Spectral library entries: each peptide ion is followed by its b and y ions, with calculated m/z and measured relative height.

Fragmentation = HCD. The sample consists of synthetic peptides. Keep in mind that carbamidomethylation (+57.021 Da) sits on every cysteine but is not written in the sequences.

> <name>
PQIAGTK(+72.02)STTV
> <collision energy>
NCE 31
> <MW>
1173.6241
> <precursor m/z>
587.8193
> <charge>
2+
M/Z	Relative intensity	label
118.086	16	y1
219.134	78	y2
226.119	100	b2
304.169	4	y5++
320.182	9	y3
339.203	43	b3
384.716	4	b7++
410.240	41	b4
428.232	18	b8++
529.280	4	b10++
539.293	2	y10++
568.309	16	b6
607.330	5	y5
768.425	26	b7
836.436	5	y8
855.457	15	b8
949.520	1	y9
956.505	3	b9
1077.579	1	y10

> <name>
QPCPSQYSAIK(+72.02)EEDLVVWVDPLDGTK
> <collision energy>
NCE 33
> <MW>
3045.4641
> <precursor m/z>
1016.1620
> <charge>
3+
M/Z	Relative intensity	label
147.113	24	y1
226.119	11	b2
305.182	21	y3
420.209	17	y4
630.346	100	y6
745.373	29	y7
844.441	16	y8
1030.520	44	y9
1129.589	36	y10

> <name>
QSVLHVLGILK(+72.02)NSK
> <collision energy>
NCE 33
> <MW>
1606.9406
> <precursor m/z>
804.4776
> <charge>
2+
M/Z	Relative intensity	label
147.113	27	y1
315.166	100	b3
428.250	37	b4
548.304	11	y4
565.309	6	b5
664.378	53	b6
777.462	11	b7

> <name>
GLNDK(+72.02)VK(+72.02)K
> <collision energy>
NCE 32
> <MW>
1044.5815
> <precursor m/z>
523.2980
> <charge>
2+
M/Z	Relative intensity	label
147.113	60	y1
171.113	54	b2
285.156	9	b3
347.229	47	y2
381.224	8	y5++
400.183	7	b4
438.245	34	y6++
446.297	37	y3
494.787	5	y7++
646.413	22	y4
699.367	5	b6
761.440	37	y5
875.483	100	y6
899.483	6	b7

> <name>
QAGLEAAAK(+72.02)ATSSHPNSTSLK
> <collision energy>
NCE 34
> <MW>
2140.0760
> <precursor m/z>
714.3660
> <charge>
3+
M/Z	Relative intensity	label
147.113	50	y1
200.103	12	b2
257.124	7	b3
260.197	100	y2
347.229	4	y3
370.208	2	b4
442.235	2	y8++
535.309	3	y5
579.791	4	y11++
615.310	6	y12++
715.368	21	y13++
746.404	40	y7
750.886	15	y14++
786.405	17	y15++
821.923	16	y16++
883.463	9	y8
886.445	10	y17++
970.495	9	y9
971.497	6	y19++
1057.527	9	y10
1158.575	24	y11
1229.612	19	y12
1429.728	8	y13
1500.765	4	y14

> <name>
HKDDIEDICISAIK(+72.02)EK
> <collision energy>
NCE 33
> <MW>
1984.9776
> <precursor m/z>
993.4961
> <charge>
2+
M/Z	Relative intensity	label
147.113	33	y1
276.155	16	y2
476.271	69	y3
589.356	100	y4
738.342	2	b6
853.369	7	b7
966.453	6	b8

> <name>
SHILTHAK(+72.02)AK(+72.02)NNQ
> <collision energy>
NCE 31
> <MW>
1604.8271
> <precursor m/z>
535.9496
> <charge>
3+
M/Z	Relative intensity	label
147.076	82	y1
225.098	100	b2
261.119	7	y2
338.182	43	b3
345.190	8	b6++
375.162	1	y3
380.709	1	b7++
451.266	7	b4
459.238	3	y7++
480.767	56	b8++
516.285	57	b9++
552.314	7	b5
575.278	6	y4
616.343	31	b10++
689.373	8	b6
691.375	3	y11++
760.410	6	b7
960.526	8	b8
1031.563	22	b9
1345.722	1	b11

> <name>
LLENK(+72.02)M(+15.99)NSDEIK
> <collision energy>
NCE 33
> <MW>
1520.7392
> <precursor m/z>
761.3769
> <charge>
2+
M/Z	Relative intensity	label
147.113	85	y1
227.175	100	b2
260.197	48	y2
356.218	17	b3
389.239	20	y3
470.261	18	b4
504.266	26	y4
526.750	26	y8++
583.772	11	y9++
591.298	39	y5
670.377	20	b5
688.324	17	b11++
704.835	9	y11++
705.341	87	y6
852.377	86	y7
1052.493	44	y8
1133.514	6	b9
1166.536	62	y9
1262.557	7	b10
1295.578	81	y10
1408.662	7	y11